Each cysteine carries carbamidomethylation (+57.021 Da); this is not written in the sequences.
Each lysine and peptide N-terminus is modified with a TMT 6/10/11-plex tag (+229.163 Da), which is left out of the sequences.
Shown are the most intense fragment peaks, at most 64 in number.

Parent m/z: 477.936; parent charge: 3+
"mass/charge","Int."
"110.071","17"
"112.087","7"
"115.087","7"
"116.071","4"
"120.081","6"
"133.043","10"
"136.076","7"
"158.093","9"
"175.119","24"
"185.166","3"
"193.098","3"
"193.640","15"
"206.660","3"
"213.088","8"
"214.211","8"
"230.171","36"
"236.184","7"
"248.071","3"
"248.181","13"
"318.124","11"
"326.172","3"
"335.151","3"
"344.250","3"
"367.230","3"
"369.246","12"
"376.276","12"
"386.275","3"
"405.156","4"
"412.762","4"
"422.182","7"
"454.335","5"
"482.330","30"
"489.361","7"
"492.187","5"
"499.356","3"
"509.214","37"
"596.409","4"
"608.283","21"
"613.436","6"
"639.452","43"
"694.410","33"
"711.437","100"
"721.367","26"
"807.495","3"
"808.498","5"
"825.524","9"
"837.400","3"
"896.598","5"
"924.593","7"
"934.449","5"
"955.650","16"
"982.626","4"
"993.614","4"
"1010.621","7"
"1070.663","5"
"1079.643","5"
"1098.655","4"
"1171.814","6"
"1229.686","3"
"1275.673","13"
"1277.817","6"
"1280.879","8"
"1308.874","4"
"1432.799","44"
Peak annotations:
- y1 +R, 175.119
- y2 +C, 335.151
- y3 +S, 422.182
- y4 +S, 509.214
- y5 +V, 608.283
- y6 +L, 721.367
- b1 +R, 386.275
- b1^2+, 193.640
- b2 +L, 499.356
- b3 +P, 596.409
- b4 +D, 711.437
- b5^2+ +L, 412.762
- b7 +VS, 1010.621
- y1-NH3, 158.093
- y2-NH3, 318.124
- y3-NH3, 405.156
- y4-NH3, 492.187
- b2-NH3, 482.330
- b4-NH3, 694.410
- b5-NH3, 807.495
- b8-H2O, 1079.643
- a7, 982.626
- PD internal, 213.088
- SC internal, 248.071
- LPD internal, 326.172
- imm(R-NH3), 112.087
- imm(C(cam)), 133.043
- whole tag, 230.171
Leading candidate: RLPDLVSSCR
Chance of being right: 99%
Alternative assignments: none
Elemental formula: C57[13C]4H107N18[15N]O18S
Monoisotopic mass: 1430.7867 Da
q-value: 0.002
Taxon: Homo sapiens
Stretches of unproven order: none

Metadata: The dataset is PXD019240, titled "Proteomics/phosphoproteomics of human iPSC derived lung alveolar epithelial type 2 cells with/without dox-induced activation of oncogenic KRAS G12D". Sample source (organism): Homo sapiens. Recorded for this sample: strain: iPSC line with NKX2-1 GFP and SFTPC tdTomato reporters; material: iPSC-derived alveolar epithelial type 2 cells; genotype: doxycycline-inducible KRAS G12D in AAVS1; extract: whole proteome; tmt mix: doxycycline vs vehicle. Proteolysis was carried out with trypsin. The spectra were recorded on Q Exactive HF-X. Where isotope peaks gave a fragment's charge, it was converted to its singly charged m/z.